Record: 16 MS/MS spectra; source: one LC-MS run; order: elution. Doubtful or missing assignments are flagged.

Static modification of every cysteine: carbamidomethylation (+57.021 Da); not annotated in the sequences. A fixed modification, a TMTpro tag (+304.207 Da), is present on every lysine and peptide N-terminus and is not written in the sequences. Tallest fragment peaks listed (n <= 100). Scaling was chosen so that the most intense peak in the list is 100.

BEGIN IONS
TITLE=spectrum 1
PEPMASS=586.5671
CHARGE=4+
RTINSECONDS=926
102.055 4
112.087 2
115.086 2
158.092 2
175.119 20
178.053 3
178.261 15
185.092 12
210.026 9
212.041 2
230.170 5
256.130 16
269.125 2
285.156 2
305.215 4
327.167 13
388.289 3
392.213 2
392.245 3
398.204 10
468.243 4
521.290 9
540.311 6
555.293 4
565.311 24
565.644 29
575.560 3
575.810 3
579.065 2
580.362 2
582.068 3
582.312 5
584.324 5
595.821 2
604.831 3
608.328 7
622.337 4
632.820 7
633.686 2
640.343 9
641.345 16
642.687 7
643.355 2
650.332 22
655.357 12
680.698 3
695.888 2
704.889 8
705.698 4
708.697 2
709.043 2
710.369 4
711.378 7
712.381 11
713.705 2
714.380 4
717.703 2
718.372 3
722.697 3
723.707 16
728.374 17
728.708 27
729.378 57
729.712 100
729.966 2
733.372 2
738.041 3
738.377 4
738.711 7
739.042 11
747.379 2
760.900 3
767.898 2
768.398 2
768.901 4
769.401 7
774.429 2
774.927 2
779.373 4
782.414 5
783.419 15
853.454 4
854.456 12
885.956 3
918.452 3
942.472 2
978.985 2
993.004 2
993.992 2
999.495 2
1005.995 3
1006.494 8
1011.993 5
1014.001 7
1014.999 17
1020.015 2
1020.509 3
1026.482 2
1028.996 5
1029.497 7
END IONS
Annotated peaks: 102.06 [imm. E]; 112.09 [imm. R-NH3]; 158.09 [y1-NH3]; 175.12 [y1]; 305.22 [whole tag]; 392.25 [b1]; 468.24 [b5^2+]; 521.29 [b2]; 540.31 [y6^2+]; 565.31 [y11^3+]; 565.64 [y11^3+ M+1]; 582.07 [parent-H2O^4+]; 582.31 [parent-NH3^4+]; 595.82 [y7-H2O^2+]; 604.83 [y7^2+]; 608.33 [y12^3+]; 622.34 [a3]; 632.82 [b8^2+]; 642.69 [b11^3+]; 650.33 [b3]; 655.36 [y8^2+]; 680.70 [b12^3+]; 695.89 [y9-H2O^2+]; 704.89 [y9^2+]; 723.71 [b13^3+]; 738.38 [b10-H2O^2+]; 747.38 [b10^2+]; 774.43 [y10-NH3^2+]; 774.93 [y10-NH3^2+ M+1]; 779.37 [b4]; 918.45 [b5-NH3]
Top hit: SEEERVTETQKNER
Estimated probability: 0.99
Modified residues: only the fixed ones; Order not fixed by the main ion series: T9-Q10

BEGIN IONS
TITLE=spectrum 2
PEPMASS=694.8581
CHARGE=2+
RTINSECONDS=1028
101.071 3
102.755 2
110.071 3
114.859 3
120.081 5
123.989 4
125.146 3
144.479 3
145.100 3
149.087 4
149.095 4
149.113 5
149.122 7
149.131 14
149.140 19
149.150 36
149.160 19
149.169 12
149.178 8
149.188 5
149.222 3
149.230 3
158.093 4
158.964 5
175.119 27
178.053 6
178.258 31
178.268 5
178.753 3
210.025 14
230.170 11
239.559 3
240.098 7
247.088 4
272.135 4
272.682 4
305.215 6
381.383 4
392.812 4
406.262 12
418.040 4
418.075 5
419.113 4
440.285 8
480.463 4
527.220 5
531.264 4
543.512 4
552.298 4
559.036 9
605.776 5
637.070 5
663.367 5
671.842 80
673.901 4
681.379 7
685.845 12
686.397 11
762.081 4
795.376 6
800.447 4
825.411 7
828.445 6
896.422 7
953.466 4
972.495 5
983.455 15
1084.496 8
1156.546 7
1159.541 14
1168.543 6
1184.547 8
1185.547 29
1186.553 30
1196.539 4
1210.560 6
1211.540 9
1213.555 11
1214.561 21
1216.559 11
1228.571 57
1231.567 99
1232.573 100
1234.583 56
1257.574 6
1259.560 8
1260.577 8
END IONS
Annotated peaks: 101.07 [imm. Q]; 120.08 [imm. F]; 158.09 [y1-NH3]; 175.12 [y1]; 272.14 [y2-NH3]; 305.22 [whole tag]; 406.26 [b1]; 663.37 [b4-H2O]; 681.38 [b4]; 795.38 [y7]; 800.45 [a5]; 828.45 [b5]; 896.42 [y8]; 972.50 [b7]; 983.46 [y9]
Top hit: TSTSFGSQNR
Estimated probability: 0.90
Modified residues: only the fixed ones; Order not fixed by the main ion series: G6-S7, Q8-N9

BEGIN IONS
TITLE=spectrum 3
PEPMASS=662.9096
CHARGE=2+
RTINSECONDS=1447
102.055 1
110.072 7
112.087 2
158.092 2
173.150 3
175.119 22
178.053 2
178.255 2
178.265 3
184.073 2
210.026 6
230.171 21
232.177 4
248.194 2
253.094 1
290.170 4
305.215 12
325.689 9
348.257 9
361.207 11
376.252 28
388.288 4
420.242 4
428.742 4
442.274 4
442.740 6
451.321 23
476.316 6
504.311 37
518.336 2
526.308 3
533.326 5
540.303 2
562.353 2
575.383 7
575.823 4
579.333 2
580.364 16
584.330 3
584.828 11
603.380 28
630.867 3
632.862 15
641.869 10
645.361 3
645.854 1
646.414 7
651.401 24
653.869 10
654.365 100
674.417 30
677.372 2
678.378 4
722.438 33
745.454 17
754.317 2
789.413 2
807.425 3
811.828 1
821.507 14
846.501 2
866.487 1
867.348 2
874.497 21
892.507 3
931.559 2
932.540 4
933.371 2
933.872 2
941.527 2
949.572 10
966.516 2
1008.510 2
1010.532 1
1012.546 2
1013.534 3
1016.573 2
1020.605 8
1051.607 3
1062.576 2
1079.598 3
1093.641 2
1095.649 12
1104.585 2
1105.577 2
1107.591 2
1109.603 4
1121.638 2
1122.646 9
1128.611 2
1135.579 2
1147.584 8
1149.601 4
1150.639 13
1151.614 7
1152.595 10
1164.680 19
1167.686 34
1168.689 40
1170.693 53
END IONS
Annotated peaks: 102.06 [imm. E]; 305.22 [whole tag]; 348.26 [a1]; 376.25 [b1]; 451.32 [y1]; 476.32 [a2]; 504.31 [b2]; 562.35 [y2-H2O]; 575.38 [a3]; 580.36 [y2]; 603.38 [b3]; 651.40 [y3]; 674.42 [b4]; 722.44 [y4]; 745.45 [b5]; 821.51 [y5]; 846.50 [a6]; 874.50 [b6]; 931.56 [y6-H2O]; 932.54 [y6-NH3]; 949.57 [y6]
Top hit: AQVAAEK
Estimated probability: 0.99
Modified residues: only the fixed ones; Order not fixed by the main ion series: none

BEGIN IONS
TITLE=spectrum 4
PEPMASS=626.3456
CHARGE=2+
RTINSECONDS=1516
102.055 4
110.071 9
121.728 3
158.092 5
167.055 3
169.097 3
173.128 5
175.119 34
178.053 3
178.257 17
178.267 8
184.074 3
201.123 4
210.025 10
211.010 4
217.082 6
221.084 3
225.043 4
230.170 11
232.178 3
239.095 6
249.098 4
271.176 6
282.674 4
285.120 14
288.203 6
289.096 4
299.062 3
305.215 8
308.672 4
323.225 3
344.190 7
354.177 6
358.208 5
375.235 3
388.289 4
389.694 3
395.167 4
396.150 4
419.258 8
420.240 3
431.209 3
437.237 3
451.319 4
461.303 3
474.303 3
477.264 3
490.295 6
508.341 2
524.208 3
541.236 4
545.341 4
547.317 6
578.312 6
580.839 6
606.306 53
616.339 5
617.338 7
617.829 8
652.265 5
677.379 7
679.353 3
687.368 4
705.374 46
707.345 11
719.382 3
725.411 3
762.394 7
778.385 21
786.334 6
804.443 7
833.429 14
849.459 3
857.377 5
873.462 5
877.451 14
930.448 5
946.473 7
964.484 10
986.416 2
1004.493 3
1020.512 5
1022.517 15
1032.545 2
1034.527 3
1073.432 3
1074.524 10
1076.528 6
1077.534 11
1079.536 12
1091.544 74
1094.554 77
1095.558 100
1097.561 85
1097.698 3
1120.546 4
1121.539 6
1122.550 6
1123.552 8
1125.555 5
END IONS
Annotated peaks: 158.09 [y1-NH3]; 175.12 [y1]; 271.18 [y2-NH3]; 288.20 [y2]; 289.10 [int(AGC)]; 305.22 [whole tag]; 358.21 [y3-NH3]; 375.24 [y3]; 419.26 [b1]; 474.30 [y4]; 490.30 [b2]; 545.34 [y5]; 547.32 [b3]; 617.34 [parent-H2O^2+]; 617.83 [parent-NH3^2+]; 679.35 [a4]; 687.37 [y6-H2O]; 705.37 [y6]; 707.35 [b4]; 762.39 [y7]; 778.39 [b5]; 833.43 [y8]; 849.46 [a6]; 877.45 [b6]; 946.47 [b7-H2O]; 964.48 [b7]
Top hit: NAGCAVSLR
Estimated probability: 0.99
Modified residues: only the fixed ones; Order not fixed by the main ion series: none

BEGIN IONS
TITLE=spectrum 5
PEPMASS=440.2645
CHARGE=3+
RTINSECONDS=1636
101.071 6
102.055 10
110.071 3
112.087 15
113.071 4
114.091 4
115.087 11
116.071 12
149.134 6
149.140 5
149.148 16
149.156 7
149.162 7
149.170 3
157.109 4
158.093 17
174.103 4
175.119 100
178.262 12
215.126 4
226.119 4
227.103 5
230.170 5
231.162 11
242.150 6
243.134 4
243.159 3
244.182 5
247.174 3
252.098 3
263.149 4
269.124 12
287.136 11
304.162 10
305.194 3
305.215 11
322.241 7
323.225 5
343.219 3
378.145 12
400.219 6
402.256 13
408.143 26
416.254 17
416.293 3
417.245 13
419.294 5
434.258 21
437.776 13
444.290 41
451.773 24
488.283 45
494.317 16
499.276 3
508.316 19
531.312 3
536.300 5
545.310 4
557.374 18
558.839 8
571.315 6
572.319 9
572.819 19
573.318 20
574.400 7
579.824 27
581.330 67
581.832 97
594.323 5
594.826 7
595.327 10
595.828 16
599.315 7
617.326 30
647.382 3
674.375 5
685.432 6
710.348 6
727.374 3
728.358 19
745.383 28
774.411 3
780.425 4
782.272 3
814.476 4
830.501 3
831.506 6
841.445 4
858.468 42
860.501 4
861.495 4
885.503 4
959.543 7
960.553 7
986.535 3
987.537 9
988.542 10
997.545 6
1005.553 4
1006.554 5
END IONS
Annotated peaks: 101.07 [imm. Q]; 102.06 [imm. E]; 112.09 [imm. R-NH3]; 157.11 [y1-H2O]; 158.09 [y1-NH3]; 175.12 [y1]; 231.16 [b1^2+]; 287.14 [y2-NH3]; 304.16 [y2]; 305.22 [whole tag]; 343.22 [b3-NH3^2+]; 400.22 [y3-NH3]; 416.25 [b4^2+]; 417.25 [y3]; 434.26 [parent-H2O^3+]; 451.77 [b5^2+]; 488.28 [y4]; 508.32 [b6^2+]; 557.37 [b2-NH3]; 574.40 [b2]; 599.32 [y5-H2O]; 617.33 [y5]; 685.43 [b3-NH3]; 727.37 [y6-H2O]; 728.36 [y6-NH3]; 745.38 [y6]; 814.48 [b4-NH3]; 831.51 [b4]; 841.45 [y7-NH3]; 858.47 [y7]
Top hit: RLQEALER
Estimated probability: 0.99
Modified residues: only the fixed ones; Order not fixed by the main ion series: none

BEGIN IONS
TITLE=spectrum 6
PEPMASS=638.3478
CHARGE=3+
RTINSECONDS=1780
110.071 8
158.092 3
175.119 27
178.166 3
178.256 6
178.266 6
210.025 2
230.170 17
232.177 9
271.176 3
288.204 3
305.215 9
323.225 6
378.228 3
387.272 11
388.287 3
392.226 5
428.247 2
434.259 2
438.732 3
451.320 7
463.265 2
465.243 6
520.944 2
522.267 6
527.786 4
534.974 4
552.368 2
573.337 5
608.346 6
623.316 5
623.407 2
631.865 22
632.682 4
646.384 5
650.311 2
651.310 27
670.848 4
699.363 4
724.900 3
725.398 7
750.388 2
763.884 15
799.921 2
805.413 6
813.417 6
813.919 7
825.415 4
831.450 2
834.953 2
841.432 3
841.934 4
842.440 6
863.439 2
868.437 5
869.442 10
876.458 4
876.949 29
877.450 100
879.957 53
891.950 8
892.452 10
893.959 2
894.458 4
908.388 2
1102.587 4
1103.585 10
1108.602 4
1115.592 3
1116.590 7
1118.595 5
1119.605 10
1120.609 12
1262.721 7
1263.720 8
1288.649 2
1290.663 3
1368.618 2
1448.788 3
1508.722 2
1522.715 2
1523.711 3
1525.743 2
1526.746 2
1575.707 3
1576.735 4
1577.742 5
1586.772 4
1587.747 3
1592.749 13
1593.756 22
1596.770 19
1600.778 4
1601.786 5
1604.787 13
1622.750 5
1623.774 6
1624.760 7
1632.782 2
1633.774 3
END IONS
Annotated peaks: 158.09 [y1-NH3]; 175.12 [y1]; 271.18 [y2-NH3]; 288.20 [y2]; 305.22 [whole tag]; 387.27 [y3]; 465.24 [b1]; 522.27 [b2]; 573.34 [y5]; 623.32 [a3]; 631.87 [y8^2+]; 651.31 [b3]; 670.85 [b6^2+]; 699.36 [b7^2+]; 724.90 [y10^2+]; 763.88 [b8^2+]; 813.42 [b9^2+]; 813.92 [b9^2+ M+1]; 876.46 [int(PCKGE)]; 908.39 [b5]; 1262.72 [y8]; 1263.72 [y8 M+1]; 1448.79 [y10]
Top hit: CGEPCKGEVLR
Estimated probability: 0.99
Modified residues: only the fixed ones; Order not fixed by the main ion series: P4-C5

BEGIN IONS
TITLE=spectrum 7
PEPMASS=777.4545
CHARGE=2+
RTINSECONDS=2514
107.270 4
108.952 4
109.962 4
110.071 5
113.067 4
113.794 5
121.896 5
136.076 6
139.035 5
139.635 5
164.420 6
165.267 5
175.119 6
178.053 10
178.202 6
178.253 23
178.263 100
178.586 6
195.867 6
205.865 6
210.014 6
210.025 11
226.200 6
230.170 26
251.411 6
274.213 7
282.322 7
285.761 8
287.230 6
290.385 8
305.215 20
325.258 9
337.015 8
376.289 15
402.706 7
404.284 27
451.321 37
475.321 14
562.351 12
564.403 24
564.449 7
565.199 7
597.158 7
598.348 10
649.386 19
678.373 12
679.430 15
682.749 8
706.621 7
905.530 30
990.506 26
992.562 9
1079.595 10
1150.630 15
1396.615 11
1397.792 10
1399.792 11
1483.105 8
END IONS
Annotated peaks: 305.22 [whole tag]; 376.29 [a1]; 404.28 [b1]; 451.32 [y1]; 475.32 [b2]; 562.35 [b3]; 564.40 [y2]; 649.39 [b4]; 679.43 [y3]; 905.53 [y5]; 990.51 [b7]; 992.56 [y6]; 1079.60 [y7]; 1150.63 [y8]
Top hit: VASSPEDLK
Estimated probability: 0.99
Modified residues: only the fixed ones; Order not fixed by the main ion series: P5-E6

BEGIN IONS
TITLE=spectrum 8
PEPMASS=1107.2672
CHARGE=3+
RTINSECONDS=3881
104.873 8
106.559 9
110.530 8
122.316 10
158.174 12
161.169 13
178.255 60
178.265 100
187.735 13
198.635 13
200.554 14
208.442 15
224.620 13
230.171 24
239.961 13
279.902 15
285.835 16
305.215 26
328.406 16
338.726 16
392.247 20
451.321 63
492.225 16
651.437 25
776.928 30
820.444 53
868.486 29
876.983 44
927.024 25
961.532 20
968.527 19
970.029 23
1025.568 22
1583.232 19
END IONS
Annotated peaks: 305.22 [whole tag]; 392.25 [b1]; 451.32 [y1]; 651.44 [y3]; 776.93 [b8^2+]; 820.44 [b9^2+]; 876.98 [b10^2+]; 961.53 [b12-NH3^2+]; 970.03 [b12^2+]; 1025.57 [y7]
Top hit: SLDKENQESLVSLNEGGMETVK
Estimated probability: 0.90
Modified residues: only the fixed ones; Order not fixed by the main ion series: L2-E8, V11-S12, L13-E15, G16-E19, T20-V21

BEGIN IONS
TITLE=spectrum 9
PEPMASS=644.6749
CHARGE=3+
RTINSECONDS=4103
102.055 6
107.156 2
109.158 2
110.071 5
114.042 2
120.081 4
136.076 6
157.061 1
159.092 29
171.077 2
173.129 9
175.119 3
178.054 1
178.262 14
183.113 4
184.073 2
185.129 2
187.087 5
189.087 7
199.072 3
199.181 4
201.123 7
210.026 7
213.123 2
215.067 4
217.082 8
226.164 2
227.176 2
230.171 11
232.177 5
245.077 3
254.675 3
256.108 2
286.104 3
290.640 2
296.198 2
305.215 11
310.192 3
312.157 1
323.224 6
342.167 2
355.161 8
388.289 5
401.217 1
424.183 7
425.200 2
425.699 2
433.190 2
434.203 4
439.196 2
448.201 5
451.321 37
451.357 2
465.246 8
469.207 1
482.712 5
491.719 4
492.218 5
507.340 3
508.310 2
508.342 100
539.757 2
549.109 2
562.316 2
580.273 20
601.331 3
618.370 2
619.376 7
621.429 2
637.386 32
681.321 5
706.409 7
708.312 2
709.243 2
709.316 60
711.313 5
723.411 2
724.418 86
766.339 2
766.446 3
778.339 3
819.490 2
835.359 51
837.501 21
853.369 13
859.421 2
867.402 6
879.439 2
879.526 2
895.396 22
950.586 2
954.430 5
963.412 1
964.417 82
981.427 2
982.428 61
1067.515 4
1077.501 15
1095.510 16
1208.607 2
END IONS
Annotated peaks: 102.06 [imm. E]; 159.09 [imm. W]; 173.13 [int(SI-CO)]; 183.11 [int(SI-H2O)]; 189.09 [int(SE-CO)]; 199.07 [int(SE-H2O)]; 199.18 [int(II-CO)]; 201.12 [int(SI)]; 217.08 [int(SE)]; 226.16 [y1^2+]; 227.18 [int(II)]; 245.08 [int(DE)]; 254.68 [y2^2+]; 305.22 [whole tag]; 310.19 [y3-H2O^2+]; 451.32 [y1]; 465.25 [b1]; 508.34 [y2]; 580.27 [b2]; 619.38 [y3-H2O]; 637.39 [y3]; 681.32 [a3]; 706.41 [y4-H2O]; 709.32 [b3]; 724.42 [y4]; 819.49 [y5-H2O]; 837.50 [y5]; 867.40 [a4]; 895.40 [b4]; 950.59 [y6]; 954.43 [a5]; 964.42 [b5-H2O]; 982.43 [b5]; 1067.52 [a6]; 1077.50 [b6-H2O]; 1095.51 [b6]; 1208.61 [b7]
Top hit: CDEWSIISEGK
Estimated probability: 0.99
Modified residues: only the fixed ones; Order not fixed by the main ion series: none

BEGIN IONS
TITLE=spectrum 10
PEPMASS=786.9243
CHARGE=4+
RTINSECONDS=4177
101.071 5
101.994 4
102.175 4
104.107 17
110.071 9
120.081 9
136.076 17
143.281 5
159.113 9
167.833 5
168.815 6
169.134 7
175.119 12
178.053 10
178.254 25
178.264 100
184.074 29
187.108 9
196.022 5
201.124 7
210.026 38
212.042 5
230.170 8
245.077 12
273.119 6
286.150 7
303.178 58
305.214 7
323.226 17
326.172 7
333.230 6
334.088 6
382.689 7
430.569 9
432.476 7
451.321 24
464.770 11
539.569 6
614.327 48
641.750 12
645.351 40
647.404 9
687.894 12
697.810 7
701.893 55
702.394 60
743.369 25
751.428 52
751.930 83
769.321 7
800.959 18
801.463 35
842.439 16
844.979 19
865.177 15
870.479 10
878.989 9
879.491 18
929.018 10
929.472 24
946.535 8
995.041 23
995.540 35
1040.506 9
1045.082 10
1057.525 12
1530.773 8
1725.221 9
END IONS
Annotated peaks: 101.07 [imm. Q]; 120.08 [imm. F]; 175.12 [y1]; 286.15 [y2-NH3]; 303.18 [y2]; 305.21 [whole tag]; 326.17 [int(VEP)]; 614.33 [y5]; 645.35 [b9^2+]; 701.89 [b10^2+]; 702.39 [b10^2+ M+1]; 743.37 [y6]; 751.43 [b11^2+]; 751.93 [b11^2+ M+1]; 800.96 [b12^2+]; 842.44 [y7]; 878.99 [b14-H2O^2+]; 879.49 [b14-H2O^2+ M+1]; 929.02 [b15-NH3^2+]; 929.47 [y8]; 995.04 [b16^2+]; 995.54 [b16^2+ M+1]; 1040.51 [y9-NH3]; 1057.53 [y9]
Top hit: DRAVFPQNGLVVSSVDVQSVEPVDQR
Estimated probability: 0.90
Modified residues: only the fixed ones; Order not fixed by the main ion series: D1-G9, S13-D16, P22-D24

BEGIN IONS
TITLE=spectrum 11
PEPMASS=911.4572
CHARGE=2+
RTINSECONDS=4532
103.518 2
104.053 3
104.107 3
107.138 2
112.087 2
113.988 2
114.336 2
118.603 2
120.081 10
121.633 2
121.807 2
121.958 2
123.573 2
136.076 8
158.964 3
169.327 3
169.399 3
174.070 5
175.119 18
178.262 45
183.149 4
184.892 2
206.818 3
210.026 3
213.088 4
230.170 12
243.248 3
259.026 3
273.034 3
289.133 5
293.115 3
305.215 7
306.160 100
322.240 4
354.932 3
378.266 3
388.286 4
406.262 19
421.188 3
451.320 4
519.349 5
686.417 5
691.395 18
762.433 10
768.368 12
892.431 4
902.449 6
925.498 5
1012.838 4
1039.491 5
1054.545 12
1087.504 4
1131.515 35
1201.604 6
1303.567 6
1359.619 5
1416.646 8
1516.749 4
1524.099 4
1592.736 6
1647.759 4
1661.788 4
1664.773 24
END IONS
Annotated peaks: 104.05 [imm. M]; 112.09 [imm. R-NH3]; 120.08 [imm. F]; 136.08 [imm. Y]; 175.12 [y1]; 289.13 [y2-NH3]; 293.12 [int(YE)]; 305.22 [whole tag]; 306.16 [y2]; 378.27 [a1]; 406.26 [b1]; 421.19 [y3]; 519.35 [b2]; 691.40 [b4]; 762.43 [b5]; 768.37 [y6]; 902.45 [parent-H2O^2+]; 925.50 [b6]; 1054.55 [b7]; 1131.52 [y9]; 1201.60 [b8]; 1303.57 [y11]; 1416.65 [y12]; 1516.75 [b11]
Top hit: TLGDAYEFTVDMR
Estimated probability: 0.99
Modified residues: only the fixed ones; Order not fixed by the main ion series: G3-D4, T9-V10

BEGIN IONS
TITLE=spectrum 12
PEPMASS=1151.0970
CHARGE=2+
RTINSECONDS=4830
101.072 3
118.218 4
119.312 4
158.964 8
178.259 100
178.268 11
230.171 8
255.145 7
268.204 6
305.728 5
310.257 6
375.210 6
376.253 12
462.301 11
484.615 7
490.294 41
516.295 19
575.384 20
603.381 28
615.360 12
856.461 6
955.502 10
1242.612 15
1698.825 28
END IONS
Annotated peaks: 255.15 [y2-NH3]; 376.25 [b1]; 462.30 [a2]; 490.29 [b2]; 516.30 [y4]; 575.38 [a3]; 603.38 [b3]; 615.36 [y5]; 955.50 [y8]; 1242.61 [y11]; 1698.83 [y15]
Top hit: ANIPIMDTGENPEVPFPR
Estimated probability: 0.90
Modified residues: only the fixed ones; Order not fixed by the main ion series: P4-D7, T8-E10, N11-E13, P15-R18

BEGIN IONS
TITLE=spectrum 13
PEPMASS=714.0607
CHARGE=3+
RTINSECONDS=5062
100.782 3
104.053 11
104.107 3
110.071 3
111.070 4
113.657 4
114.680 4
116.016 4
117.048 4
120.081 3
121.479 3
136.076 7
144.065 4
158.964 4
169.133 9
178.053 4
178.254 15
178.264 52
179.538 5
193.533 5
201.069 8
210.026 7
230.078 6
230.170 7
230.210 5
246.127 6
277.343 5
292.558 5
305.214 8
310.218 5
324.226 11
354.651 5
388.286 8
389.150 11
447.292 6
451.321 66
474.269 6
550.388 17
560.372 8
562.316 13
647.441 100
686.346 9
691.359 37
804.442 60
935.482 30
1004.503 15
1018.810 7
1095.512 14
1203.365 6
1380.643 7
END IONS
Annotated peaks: 104.05 [imm. M]; 305.21 [whole tag]; 324.23 [y3^2+]; 389.15 [int(CID)]; 447.29 [b2]; 451.32 [y1]; 550.39 [y2]; 562.32 [b3]; 647.44 [y3]; 691.36 [b4]; 804.44 [b5]; 935.48 [b6]; 1095.51 [b7]; 1380.64 [b10]
Top hit: AADELMCIDGIPVK
Estimated probability: 0.99
Modified residues: only the fixed ones; Order not fixed by the main ion series: A1-A2, I8-G10

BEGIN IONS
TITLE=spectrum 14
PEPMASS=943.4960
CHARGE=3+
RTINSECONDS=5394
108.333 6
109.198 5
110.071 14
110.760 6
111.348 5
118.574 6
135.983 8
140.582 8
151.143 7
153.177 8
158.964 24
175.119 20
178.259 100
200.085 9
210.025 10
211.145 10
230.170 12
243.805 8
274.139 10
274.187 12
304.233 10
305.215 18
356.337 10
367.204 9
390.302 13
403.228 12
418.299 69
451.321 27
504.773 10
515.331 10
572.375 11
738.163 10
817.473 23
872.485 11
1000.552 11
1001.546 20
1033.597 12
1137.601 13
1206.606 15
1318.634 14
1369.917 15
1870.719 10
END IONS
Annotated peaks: 110.07 [imm. H]; 175.12 [y1]; 274.19 [y2]; 305.22 [whole tag]; 390.30 [a1]; 403.23 [y3]; 418.30 [b1]; 572.38 [b3]; 872.49 [y7]; 1000.55 [y8]; 1137.60 [y9]
Top hit: LPGFSDSNVIEVEHQLQVEEVR
Estimated probability: 0.90
Modified residues: only the fixed ones; Order not fixed by the main ion series: P2-G3, F4-E13, L16-E19

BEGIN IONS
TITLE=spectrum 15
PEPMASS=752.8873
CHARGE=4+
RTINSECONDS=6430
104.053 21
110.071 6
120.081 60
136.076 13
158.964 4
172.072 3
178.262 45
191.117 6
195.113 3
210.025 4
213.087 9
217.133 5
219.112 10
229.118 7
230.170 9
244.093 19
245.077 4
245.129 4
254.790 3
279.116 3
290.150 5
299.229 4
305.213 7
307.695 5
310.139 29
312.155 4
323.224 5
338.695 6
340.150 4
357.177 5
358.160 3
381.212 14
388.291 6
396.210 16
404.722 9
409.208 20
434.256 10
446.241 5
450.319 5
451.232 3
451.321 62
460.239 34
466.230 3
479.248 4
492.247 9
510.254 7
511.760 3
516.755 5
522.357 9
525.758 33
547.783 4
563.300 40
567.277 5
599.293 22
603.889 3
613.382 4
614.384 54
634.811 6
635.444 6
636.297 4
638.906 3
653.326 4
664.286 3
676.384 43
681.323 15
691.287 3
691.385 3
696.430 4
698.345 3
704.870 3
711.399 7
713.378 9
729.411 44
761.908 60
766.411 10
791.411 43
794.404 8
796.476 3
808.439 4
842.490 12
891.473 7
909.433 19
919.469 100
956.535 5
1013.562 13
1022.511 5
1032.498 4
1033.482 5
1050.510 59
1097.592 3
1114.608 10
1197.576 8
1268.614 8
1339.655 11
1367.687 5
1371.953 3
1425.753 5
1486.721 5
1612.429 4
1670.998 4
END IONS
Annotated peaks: 104.05 [imm. M]; 120.08 [imm. F]; 136.08 [imm. Y]; 172.07 [int(GN)]; 191.12 [int(FA-CO)]; 195.11 [int(PP)]; 213.09 [int(PD)]; 217.13 [int(FP-CO)]; 219.11 [int(FA)]; 229.12 [int(ID)]; 244.09 [int(DQ)]; 245.13 [int(FP)]; 279.12 [int(MF)]; 290.15 [int(FAA)]; 305.21 [whole tag]; 307.70 [y2^2+]; 310.14 [int(PPD)]; 312.16 [int(PDV)]; 340.15 [int(EID-H2O)]; 357.18 [int(IDQ)]; 358.16 [int(EID)]; 409.21 [int(PPDV)]; 434.26 [b1]; 451.32 [y1]; 510.25 [int(PPDVT)]; 563.30 [b2]; 567.28 [int(PPDVTG)]; 614.38 [y2]; 676.38 [b3]; 704.87 [y10-NH3^2+]; 711.40 [y3-H2O]; 713.38 [y10^2+]; 729.41 [y3]; 761.91 [y11^2+]; 791.41 [b4]; 842.49 [y4]; 891.47 [a5]; 919.47 [b5]; 956.54 [y5]; 1013.56 [y6]; 1022.51 [a6]; 1032.50 [b6-H2O]; 1033.48 [b6-NH3]; 1050.51 [b6]; 1114.61 [y7]; 1197.58 [b7]; 1268.61 [b8]; 1339.66 [b9]; 1425.75 [y10]; 1486.72 [b10]
Top hit: EEIDQMFAAFPPDVTGNLDYK
Estimated probability: 0.99
Modified residues: only the fixed ones; Order not fixed by the main ion series: P12-V14

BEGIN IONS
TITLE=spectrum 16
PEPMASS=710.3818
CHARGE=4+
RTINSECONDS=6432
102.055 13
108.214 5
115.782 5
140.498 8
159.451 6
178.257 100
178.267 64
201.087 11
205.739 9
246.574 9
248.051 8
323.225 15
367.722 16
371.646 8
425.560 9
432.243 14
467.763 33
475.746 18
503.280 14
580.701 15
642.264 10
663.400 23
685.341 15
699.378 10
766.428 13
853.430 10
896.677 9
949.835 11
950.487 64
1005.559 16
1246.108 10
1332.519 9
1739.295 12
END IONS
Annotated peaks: 102.06 [imm. E]; 475.75 [y8^2+]; 663.40 [b4]; 685.34 [y5]; 853.43 [y7]; 950.49 [y8]; 1005.56 [b8]
Top hit: LSSAAEAAIVVLDDSAAPPAPFEHR
Estimated probability: 0.60

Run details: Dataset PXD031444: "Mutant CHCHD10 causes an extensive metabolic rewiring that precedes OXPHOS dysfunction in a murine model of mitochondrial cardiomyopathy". Sample: Mus musculus. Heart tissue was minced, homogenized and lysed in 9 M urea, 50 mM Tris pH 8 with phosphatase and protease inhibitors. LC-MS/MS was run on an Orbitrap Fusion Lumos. Conditions of this sample: material: heart. Protease: trypsin. These are HCD spectra acquired on Orbitrap Fusion Lumos.